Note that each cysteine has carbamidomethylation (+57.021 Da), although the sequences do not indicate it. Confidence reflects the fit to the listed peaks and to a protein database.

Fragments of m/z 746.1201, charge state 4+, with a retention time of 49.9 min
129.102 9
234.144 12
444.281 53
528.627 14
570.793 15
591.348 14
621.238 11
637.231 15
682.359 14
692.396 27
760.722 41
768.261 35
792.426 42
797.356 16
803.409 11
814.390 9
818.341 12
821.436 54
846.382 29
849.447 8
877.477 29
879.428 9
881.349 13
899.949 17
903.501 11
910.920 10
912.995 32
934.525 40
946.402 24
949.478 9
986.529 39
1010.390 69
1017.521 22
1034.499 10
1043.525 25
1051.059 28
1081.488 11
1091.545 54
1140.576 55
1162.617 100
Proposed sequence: KDM(ox)MDMLEFAGLHGVKPMIETFPLSK
Reliability: 50%
Next best: KDMM(ox)DMLEFAGLHGVKPMIETFPLSK, probability 40%; KDMMDM(ox)LEFAGLHGVKPMIETFPLSK, probability 10%
The site of the modification is ambiguous.
Source protein: Enoyl reductase (ER) domain-containing protein (PPAR00522_LOCUS15430, A0A7S0VAU5)
Ions assigned (top candidate): 234.144 (y2), 444.281 (y4), 591.348 (y5), 692.396 (y6), 821.436 (y7), 934.525 (y8), 1162.617 (y10), 792.426 (y14++), 528.627 (y14+++), 877.477 (y16++), 912.995 (y17++), 986.529 (y18++), 1051.059 (y19++), 637.231 (b5), 768.261 (b6), 881.349 (b7), 1010.390 (b8), 846.382 (b15++), 129.102 (y1-H2O), 946.402 (b8-CH4SO)

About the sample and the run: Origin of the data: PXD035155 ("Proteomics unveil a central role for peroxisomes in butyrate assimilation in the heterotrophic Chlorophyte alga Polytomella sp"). The sample was prepared from Polytomella sp. SAG 198.80. Sample details: strain: SAG 198.80; material: cells; medium: HBP medium with butyrate (1 gC/L); time: exponential growth phase. The digestion used trypsin. Measurements were performed with Q Exactive HF as the instrument.